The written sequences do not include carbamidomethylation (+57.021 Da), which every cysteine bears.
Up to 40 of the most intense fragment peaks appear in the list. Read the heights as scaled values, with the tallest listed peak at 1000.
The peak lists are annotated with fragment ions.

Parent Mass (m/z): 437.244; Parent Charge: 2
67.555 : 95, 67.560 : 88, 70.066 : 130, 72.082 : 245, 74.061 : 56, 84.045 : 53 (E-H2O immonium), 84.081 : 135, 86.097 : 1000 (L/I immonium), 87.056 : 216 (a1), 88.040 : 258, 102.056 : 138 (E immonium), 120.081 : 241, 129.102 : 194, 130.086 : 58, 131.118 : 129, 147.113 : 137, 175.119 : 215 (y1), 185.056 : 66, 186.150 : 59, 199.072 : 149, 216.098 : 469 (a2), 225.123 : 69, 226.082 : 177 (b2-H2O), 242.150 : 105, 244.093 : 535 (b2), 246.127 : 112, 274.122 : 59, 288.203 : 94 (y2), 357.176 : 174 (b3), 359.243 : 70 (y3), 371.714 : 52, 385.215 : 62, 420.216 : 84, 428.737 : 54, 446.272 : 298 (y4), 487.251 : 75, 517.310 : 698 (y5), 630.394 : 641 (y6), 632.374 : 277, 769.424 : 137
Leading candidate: NELASAIR
How sure: confident, 99%
Modified residues: none
Monoisotopic mass: 872.4716 Da
Bonds covered: 6 of 7
Neutral mass: 872.473 Da
Stretches of unproven order: N1-E2

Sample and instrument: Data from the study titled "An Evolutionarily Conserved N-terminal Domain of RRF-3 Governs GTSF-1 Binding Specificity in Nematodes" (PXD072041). Organisms in this study: Caenorhabditis briggsae and Pristionchus pacificus. Recorded for this sample: material: whole animals (gravid adults); genotype: wild type; treatment: IgG control (rabbit IgG); time: adult; extract: immunoprecipitation. The enzyme used for digestion was trypsin. Fragmentation was carried out by HCD, with Q Exactive Plus as the instrument.